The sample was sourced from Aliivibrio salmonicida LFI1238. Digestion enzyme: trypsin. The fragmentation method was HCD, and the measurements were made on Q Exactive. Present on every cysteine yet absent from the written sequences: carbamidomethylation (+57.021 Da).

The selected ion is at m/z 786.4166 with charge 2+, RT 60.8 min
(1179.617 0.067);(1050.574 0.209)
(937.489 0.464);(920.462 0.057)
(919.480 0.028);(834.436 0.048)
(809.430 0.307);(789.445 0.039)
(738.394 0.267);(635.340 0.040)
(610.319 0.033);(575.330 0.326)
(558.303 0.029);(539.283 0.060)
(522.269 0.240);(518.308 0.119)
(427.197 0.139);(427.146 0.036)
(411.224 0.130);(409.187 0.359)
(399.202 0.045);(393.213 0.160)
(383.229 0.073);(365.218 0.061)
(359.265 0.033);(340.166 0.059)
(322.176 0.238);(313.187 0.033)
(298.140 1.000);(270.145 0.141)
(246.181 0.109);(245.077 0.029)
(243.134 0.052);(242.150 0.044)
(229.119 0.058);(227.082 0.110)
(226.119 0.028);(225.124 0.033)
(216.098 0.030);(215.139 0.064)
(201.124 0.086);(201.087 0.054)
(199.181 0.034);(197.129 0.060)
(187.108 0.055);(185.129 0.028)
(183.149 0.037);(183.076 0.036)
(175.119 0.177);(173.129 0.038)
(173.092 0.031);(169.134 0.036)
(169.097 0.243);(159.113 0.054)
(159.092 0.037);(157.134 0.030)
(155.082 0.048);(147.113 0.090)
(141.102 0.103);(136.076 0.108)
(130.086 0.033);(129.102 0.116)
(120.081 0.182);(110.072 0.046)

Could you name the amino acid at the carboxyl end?
R, that is, arginine.

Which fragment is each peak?
120.081 is imm(F), 136.076 is imm(Y), 141.102 is int PA-CO, 155.082 is int GP, 169.097 is int PA, 173.092 is int AE-CO, 175.119 is y1, 183.076 is int AE-H2O, 197.129 is a2, 201.087 is int AE, 215.139 is int EI-CO, 225.124 is b2, 242.150 is int IQ, 243.134 is int EI, 298.140 is int PAE, 313.187 is int IQA, 322.176 is b3, 365.218 is a4, 393.213 is b4, 411.224 is int LPAE, 518.308 is y4, 539.283 is int PAEIQ, 558.303 is y5-NH3, 575.330 is y5, 610.319 is int PAEIQA, 635.340 is b6, 738.394 is y6, 809.430 is y7, 834.436 is b8, 920.462 is y8-NH3, 937.489 is y8, 1050.574 is y9, 1179.617 is y10

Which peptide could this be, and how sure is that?
[Gln->pyro-Glu]-QLPAEIQAYGPFVR 99%

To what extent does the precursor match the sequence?
Calculated m/z 786.4145 implies an error of +2.7 ppm.

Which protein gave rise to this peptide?
Lipoprotein, may be involved in cell division (VSAL_II0640, B6ERR0), residues 155 to 168.